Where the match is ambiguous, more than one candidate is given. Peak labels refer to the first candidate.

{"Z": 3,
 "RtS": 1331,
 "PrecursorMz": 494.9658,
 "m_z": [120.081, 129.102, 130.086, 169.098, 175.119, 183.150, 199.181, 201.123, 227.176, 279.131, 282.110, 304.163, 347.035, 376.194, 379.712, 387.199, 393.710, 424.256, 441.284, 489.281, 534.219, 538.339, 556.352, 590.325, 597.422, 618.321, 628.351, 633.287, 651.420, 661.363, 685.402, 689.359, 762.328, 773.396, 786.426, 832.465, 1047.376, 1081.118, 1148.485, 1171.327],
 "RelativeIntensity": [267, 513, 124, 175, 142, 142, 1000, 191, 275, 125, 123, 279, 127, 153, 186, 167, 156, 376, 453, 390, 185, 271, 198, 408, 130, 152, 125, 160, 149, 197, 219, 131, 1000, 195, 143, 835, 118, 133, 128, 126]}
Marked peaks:
mz,ion
120.081,imm(F)
129.102,y1-H2O
130.086,y1-NH3
424.256,b4-NH3
441.284,b4
489.281,parent-NH3 3+
538.339,b5
556.352,y4
628.351,y10 2+
651.420,b6
685.402,y5
832.465,y6
First choice: KVVNPLFEK(fo)RPK
Match confidence: 0.85
Competing matches: none close
Molecular formula: C69H115N19O17
Calculated monoisotopic mass: 1481.8718 Da
Mass error: +2.5 ppm
Bond coverage: 6 of 11
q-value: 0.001
Protein: Large ribosomal subunit protein eL8 (Rpl7a, P12970)
Location: 26-37
Neutral mass: 1481.876 Da
Stretches of unproven order: K1-V2, V3-N4, K9-K12

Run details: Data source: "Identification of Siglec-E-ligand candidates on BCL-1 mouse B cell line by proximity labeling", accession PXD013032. Taxonomy: Mus musculus. Sample details: strain: BCL-1; material: B cell line cells; treatment: Siglec-E-Fc bait; extract: streptavidin-enriched biotinylated proteins; fraction: gel area 5. For digestion, trypsin was used. The measurements used Orbitrap Fusion as the mass spectrometer and HCD for fragmentation.